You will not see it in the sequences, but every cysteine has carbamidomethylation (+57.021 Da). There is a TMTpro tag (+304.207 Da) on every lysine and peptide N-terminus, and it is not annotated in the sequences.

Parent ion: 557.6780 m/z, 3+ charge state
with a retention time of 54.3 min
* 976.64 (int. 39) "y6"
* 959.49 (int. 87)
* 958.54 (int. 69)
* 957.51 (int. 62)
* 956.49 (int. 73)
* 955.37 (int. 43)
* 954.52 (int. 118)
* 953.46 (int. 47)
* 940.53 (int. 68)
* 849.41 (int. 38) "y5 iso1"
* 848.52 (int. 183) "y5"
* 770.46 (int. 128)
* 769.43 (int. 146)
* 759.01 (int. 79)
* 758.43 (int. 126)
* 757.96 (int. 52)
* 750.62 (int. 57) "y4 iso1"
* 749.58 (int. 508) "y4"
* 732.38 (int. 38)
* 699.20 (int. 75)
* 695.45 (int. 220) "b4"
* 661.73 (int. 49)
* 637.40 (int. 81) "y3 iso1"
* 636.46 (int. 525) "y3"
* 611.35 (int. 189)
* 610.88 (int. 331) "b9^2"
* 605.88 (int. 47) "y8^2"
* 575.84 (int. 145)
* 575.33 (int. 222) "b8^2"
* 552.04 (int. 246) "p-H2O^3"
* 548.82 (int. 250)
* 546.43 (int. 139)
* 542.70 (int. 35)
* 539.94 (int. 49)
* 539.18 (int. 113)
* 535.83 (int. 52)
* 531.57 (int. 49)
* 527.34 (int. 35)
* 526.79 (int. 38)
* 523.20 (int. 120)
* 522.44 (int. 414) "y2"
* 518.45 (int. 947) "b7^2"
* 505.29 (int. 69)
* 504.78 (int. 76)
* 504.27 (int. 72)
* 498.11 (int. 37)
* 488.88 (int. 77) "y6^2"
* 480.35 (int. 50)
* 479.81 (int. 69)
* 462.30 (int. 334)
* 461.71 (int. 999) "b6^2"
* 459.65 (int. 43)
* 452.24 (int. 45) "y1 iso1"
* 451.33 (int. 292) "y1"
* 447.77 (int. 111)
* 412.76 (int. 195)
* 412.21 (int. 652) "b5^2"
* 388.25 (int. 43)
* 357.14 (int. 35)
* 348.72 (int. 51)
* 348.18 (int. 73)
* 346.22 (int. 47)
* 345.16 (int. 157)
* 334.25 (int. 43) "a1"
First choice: GVPHQVLNAK (0.99)
Theoretical neutral mass: 1670.0125 Da
Precursor error: -0.2 ppm
Matched intensity: 60%
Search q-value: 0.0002
From protein: Protein translocase subunit SecA (secA, A0A291QH65)
Protein's organism: Streptomyces formicae

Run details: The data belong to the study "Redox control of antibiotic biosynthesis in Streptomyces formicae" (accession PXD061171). Sample organism: Streptomyces formicae. Sample conditions: material: whole-cell biomass; medium: SFM agar; time: 5 days growth. Digested with trypsin. The fragmentation method was CID, and the measurements were made on Orbitrap Eclipse. Fragment m/z values are accurate only to about 0.5.